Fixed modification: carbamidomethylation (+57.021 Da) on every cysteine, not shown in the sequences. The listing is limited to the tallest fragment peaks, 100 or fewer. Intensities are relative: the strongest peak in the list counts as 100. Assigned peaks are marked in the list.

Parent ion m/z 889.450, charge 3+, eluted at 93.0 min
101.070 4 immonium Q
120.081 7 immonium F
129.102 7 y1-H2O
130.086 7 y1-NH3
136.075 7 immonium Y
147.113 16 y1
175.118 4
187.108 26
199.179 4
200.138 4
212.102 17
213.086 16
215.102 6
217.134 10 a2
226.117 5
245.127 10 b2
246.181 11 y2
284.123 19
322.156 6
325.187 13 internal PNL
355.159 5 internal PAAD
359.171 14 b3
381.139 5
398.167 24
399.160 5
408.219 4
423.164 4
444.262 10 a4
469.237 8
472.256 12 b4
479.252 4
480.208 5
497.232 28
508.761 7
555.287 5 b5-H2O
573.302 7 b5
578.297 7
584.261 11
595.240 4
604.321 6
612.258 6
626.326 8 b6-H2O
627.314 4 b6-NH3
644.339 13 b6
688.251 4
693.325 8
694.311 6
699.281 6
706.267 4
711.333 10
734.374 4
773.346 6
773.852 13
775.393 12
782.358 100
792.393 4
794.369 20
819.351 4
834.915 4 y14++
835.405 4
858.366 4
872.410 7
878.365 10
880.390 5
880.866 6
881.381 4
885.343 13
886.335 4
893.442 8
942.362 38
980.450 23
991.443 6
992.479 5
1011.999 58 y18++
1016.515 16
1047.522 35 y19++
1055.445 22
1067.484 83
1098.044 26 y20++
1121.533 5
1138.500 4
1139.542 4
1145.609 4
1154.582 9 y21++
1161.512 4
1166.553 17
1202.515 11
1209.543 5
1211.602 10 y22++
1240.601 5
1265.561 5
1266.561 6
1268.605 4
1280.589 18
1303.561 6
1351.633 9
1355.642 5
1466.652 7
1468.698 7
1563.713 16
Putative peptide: FPNLTAPAADSICYATTNRQEVVK
Match probability: 90%
Also possible: none found
Modifications: only the fixed ones
Theoretical neutral mass: 2665.3170 Da
Backbone bonds with an ion: 8 of 23
Residues whose order the peaks leave open: F1-P2, P7-D10, S11-V22
Likely also present: DVPDANVSWTDSNMVK [z=2] - b2 215.102, y5 578.297, b6 612.258, y6 693.325, b7 711.333, y7 794.369, y8 980.450, y9 1067.484, y10 1166.553, y11 1280.589, y12 1351.633, y13 1466.652, y14 1563.713

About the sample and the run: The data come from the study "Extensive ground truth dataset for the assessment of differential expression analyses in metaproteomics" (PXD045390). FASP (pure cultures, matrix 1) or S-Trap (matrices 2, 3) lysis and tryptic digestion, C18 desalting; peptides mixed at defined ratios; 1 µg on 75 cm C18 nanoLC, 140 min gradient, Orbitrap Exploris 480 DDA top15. Digestion enzyme: trypsin. Run on Orbitrap Exploris 480, fragmented with HCD.